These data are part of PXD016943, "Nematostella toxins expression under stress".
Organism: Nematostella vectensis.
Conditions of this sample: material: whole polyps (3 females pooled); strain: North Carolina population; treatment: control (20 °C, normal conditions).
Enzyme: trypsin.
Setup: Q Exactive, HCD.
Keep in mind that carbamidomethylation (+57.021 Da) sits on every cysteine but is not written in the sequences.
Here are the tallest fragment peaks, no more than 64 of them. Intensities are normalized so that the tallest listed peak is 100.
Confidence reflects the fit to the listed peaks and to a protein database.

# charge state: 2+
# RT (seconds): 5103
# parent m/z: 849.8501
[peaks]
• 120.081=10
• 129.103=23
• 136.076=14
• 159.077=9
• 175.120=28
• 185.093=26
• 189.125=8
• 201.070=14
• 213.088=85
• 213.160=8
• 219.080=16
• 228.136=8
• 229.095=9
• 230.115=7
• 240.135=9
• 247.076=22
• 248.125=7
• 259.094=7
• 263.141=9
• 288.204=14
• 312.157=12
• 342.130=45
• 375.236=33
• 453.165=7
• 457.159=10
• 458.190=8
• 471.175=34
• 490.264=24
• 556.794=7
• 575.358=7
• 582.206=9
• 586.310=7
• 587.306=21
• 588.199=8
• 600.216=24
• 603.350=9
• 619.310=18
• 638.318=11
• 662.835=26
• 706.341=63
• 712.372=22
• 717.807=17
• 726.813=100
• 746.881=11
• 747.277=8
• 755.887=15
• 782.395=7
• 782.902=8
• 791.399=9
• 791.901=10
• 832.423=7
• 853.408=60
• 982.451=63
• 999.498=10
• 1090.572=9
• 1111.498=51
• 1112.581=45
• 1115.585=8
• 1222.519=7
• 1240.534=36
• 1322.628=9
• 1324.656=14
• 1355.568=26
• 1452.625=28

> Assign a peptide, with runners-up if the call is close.
MDPDEEEFSEDSLR [very high, 99%]

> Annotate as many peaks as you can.
120.081 is imm F, 175.120 is y1, 185.093 is internal DP-CO, 213.088 is internal DP, 219.080 is a2, 247.076 is b2, 259.094 is internal EE, 288.204 is y2, 342.130 is internal PDE, 375.236 is y3, 457.159 is internal DPDE, 471.175 is internal PDEE, 490.264 is y4, 588.199 is b5, 600.216 is internal PDEEE, 619.310 is y5, 706.341 is y6, 717.807 is y12-H2O++, 726.813 is y12++, 853.408 is y7, 982.451 is y8, 1111.498 is y9, 1222.519 is y10-H2O, 1240.534 is y10, 1355.568 is y11, 1452.625 is y12

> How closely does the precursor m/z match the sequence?
The theoretical value, m/z 849.8436, yields a relative error of +7.6 ppm.

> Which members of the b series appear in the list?
b2 and b5.